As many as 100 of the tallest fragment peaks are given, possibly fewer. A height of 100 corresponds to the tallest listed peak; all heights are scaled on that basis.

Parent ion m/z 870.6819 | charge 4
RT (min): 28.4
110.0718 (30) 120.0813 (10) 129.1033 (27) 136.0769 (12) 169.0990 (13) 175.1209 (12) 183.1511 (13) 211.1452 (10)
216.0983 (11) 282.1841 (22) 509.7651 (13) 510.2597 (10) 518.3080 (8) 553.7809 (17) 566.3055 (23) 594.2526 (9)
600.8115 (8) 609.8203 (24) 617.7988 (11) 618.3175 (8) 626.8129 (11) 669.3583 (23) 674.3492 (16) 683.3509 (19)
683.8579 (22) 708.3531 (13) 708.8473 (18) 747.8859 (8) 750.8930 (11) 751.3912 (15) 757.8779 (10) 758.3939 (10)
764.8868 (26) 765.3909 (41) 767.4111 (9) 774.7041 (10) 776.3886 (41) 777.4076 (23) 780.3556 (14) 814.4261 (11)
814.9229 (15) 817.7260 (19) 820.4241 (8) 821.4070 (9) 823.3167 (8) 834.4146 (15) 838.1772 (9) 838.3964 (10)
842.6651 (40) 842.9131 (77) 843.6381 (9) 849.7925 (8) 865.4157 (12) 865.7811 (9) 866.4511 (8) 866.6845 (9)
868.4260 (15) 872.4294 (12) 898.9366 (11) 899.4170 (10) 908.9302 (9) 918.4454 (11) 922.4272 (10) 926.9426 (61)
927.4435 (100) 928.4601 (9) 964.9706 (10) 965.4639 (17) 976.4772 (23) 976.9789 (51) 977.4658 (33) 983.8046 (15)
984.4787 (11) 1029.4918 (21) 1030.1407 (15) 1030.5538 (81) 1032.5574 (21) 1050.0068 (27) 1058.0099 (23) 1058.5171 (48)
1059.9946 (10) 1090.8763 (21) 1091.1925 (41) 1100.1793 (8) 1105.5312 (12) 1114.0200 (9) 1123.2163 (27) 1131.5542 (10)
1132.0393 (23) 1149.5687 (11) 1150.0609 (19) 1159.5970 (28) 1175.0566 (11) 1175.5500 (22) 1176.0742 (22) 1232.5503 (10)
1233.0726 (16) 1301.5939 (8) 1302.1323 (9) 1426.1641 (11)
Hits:
#1 IPALHVFTHDSFYVGEDGPTHEPIEQTSSLR - 99%
Precursor mass error: +5.5 ppm
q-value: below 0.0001
Source protein: Transketolase (tkt, A0A4P6HQN8)
Observed mass: 3478.698 Da
Order not shown by the fragments: I1-P2, L4-H9, G15-D17, P19-H21, P23-I24, E25-L30
Assigned peaks:
175.1209,y1
820.4241,y7
1030.5538,y9
1159.5970,y10
747.8859,y13^2
776.3886,y14^2
926.9426,y17^2
976.4772,y18^2
1058.0099,y19^2
1131.5542,y20^2
1175.0566,y21^2
1232.5503,y22^2
211.1452,b2
282.1841,b3
566.3055,b10^2
609.8203,b11^2
683.3509,b12^2
764.8868,b13^2
510.2597,b13^3
814.4261,b14^2
964.9706,b17^2
674.3492,y6-17
918.4454,y17-17^2
600.8115,b11-18^2
984.4787,b18-18^2
183.1511,a2
518.3080,int PALHV
110.0718,imm. H
120.0813,imm. F
136.0769,imm. Y
683.8579,b12^2 M+1
765.3909,b13^2 M+1
814.9229,b14^2 M+1
927.4435,y17^2 M+1
965.4639,b17^2 M+1
976.9789,y18^2 M+1
1058.5171,y19^2 M+1
1175.5500,y21^2 M+1

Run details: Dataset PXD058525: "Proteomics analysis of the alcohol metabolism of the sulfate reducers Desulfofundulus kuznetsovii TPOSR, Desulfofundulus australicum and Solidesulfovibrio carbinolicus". Sample details: material: cells; genotype: wild type; treatment: electron donor: ethanol; dose: 20 mM; medium: sulfate basal medium with cobalt and vitamin B12; time: mid-exponential phase. The protein sample was treated with trypsin for digestion. The mass spectrometer used was Orbitrap Exploris 480, with HCD as the fragmentation method.